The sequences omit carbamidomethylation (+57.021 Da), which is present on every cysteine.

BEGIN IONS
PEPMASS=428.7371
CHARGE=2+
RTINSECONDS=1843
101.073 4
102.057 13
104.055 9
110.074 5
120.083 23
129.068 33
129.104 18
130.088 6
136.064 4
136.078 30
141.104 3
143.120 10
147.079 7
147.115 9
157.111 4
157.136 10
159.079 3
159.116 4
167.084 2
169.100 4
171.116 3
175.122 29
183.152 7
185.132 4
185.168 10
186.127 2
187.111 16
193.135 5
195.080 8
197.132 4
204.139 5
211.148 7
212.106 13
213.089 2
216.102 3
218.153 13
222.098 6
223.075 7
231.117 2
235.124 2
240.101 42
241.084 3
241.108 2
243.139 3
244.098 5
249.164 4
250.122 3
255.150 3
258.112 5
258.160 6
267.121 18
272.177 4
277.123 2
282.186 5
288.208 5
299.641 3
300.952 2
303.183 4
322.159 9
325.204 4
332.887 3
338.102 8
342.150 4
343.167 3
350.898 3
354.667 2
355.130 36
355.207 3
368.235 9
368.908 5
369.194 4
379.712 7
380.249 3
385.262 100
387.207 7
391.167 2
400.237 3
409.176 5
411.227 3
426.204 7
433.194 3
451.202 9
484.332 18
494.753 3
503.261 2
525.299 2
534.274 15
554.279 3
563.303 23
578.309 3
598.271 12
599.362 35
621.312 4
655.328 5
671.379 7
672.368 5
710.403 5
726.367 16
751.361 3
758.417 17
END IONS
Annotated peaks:
* 101.073 = Q immonium
* 102.057 = a1
* 157.111 = y1-H2O
* 175.122 = y1
* 240.101 = b2-H2O
* 241.084 = b2-NH3
* 258.112 = b2
* 288.208 = y2
* 343.167 = QDV internal
* 355.130 = b3-H2O
* 355.207 = y6-H2O^2
* 368.235 = y3-NH3
* 385.262 = y3
* 484.332 = y4
* 599.362 = y5
Matches: {"EQDVPIR": "firm, 99%"}
Modified residues: none; Molecular formula: C36H61N11O13; Calculated mass: 855.4450 Da; Precursor error: +17.0 ppm; Backbone bonds with an ion: 5 of 6; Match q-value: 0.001; Neutral mass: 855.460 Da; Residues the ladder does not order: E1-Q2

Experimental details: Experimental condition: material: bacterial cells; medium: meat simulation medium; time: exponential growth phase. The sample was digested using trypsin. How were the spectra acquired? On Q Exactive HF-X, using HCD.